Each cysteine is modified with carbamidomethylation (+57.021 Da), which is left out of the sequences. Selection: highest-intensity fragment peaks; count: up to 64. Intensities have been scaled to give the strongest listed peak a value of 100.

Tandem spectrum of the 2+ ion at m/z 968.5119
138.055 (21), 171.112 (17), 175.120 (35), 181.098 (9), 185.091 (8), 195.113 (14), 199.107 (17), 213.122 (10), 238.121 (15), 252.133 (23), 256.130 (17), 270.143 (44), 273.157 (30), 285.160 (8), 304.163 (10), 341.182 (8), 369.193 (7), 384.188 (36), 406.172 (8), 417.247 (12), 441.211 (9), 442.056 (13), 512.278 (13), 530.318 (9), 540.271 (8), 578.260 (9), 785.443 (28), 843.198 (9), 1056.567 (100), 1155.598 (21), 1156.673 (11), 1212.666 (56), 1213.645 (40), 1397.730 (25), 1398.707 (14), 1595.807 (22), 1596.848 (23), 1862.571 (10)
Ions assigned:
175.120: y1 +R
304.163: y2 +E
417.247: y3 +L
530.318: y4 +I
785.443: y7 +PSA
1056.567: y10 +SPS
1155.598: y11 +V
1212.666: y12 +G
1397.730: y14 +GQ
1595.807: y16 +PT
213.122: b2 +[Acetyl]-LG
270.143: b3 +G
341.182: b4 +A
195.113: b2-H2O
252.133: b3-H2O
171.112: int. PT-CO
181.098: int. PT-H2O
185.091: int. SP
199.107: int. PT
238.121: int. PTG-H2O
256.130: int. PTG
384.188: int. PTGQ
441.211: int. PTGQG
540.271: int. PTGQGV
What it could be:
1) [Acetyl]-LGGAPTGQGVSPSPSAILER (80%)
Measured neutral mass: 1935.009 Da

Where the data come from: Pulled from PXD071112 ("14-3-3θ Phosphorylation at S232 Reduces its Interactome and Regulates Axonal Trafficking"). Organism of origin: Mus musculus. The sample: material: cerebral cortex; genotype: 14-3-3θ S232A knock-in; sex: male; time: 3 months of age; extract: anti-14-3-3θ immunoprecipitation. Cleavage enzyme: trypsin. The mass spectrometer used was LTQ Orbitrap Velos, with HCD as the fragmentation method.